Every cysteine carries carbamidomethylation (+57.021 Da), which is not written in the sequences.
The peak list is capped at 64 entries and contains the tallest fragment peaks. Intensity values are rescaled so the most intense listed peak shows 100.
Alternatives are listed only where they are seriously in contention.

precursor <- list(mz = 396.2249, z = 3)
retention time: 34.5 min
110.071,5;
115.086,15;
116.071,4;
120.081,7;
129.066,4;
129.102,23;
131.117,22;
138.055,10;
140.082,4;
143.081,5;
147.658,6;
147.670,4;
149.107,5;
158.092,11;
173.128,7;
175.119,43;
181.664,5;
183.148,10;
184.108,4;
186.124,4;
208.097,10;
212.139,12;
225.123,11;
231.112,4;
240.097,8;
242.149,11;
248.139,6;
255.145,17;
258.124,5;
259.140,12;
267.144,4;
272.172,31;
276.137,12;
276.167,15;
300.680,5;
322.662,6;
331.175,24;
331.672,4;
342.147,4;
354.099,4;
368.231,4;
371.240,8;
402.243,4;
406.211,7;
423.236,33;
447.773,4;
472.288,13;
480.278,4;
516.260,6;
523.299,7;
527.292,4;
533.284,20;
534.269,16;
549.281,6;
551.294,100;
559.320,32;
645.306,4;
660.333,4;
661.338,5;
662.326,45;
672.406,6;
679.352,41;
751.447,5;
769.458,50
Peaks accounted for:
175.119	y1
272.172	y2
371.240	y3
186.124	y3^2
472.288	y4
559.320	y5
672.406	y6
769.458	y7
143.081	b2
158.092	y1-NH3
255.145	y2-NH3
751.447	y7-H2O
115.086	a2
Proposed peptide: AAM[+15.9949]KPISTVPR [very high]
PTMs: oxidation on M3
Molecular formula: C51H91N15O15S
Share of listed intensity explained: 29%
Backbone bonds with an ion: 8 of 10
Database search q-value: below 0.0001
Protein: Chorismate synthase (aroC, P9WPY1)
Residues whose order the peaks leave open: M3-K4

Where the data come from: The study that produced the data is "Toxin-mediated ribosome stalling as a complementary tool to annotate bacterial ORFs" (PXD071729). Sample species: Mycobacterium tuberculosis H37Rv. Enzymatic digestion was performed using trypsin. Source instrument: Orbitrap Eclipse.